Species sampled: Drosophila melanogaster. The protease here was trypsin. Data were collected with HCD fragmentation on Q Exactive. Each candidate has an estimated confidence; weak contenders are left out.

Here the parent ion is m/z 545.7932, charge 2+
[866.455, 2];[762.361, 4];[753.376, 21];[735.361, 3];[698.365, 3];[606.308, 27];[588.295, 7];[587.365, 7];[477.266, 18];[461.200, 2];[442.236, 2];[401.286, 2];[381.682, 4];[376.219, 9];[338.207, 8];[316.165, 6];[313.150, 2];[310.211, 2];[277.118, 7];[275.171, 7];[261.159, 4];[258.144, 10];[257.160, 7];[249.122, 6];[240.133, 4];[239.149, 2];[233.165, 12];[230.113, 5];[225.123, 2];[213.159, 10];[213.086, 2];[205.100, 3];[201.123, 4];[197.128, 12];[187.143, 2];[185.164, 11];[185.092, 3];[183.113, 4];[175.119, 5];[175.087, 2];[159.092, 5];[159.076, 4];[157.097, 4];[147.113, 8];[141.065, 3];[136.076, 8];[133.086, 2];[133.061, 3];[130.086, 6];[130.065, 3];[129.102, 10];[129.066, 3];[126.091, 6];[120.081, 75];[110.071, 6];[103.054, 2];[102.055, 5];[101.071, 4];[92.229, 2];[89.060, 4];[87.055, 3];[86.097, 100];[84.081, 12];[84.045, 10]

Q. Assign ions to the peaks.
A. 147.113: y1 +K, 275.171: y2 +Q, 376.219: y3 +T, 477.266: y4 +T, 606.308: y5 +E, 753.376: y6 +F, 866.455: y7 +L, 225.123: b2 +[-17.0265]-QI, 338.207: b3 +L, 129.102: y1-18, 130.086: y1-17, 257.160: y2-18, 258.144: y2-17, 588.295: y5-18, 735.361: y6-18, 84.045: a1, 197.128: a2, 310.211: a3, 230.113: TQ internal, 233.165: LF-28 internal, 249.122: FE-28 internal, 261.159: LF internal, 277.118: FE internal, 84.081: immonium K-17, 86.097: immonium L/I, 101.071: immonium Q, 102.055: immonium E, 120.081: immonium F

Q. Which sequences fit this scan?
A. {"[-17.0265]-QILFETTQK": 0.99}

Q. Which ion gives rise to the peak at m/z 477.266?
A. The peak at m/z 477.266 is assigned to y4, which represents the last 4 residues (TTQK), charge 1+.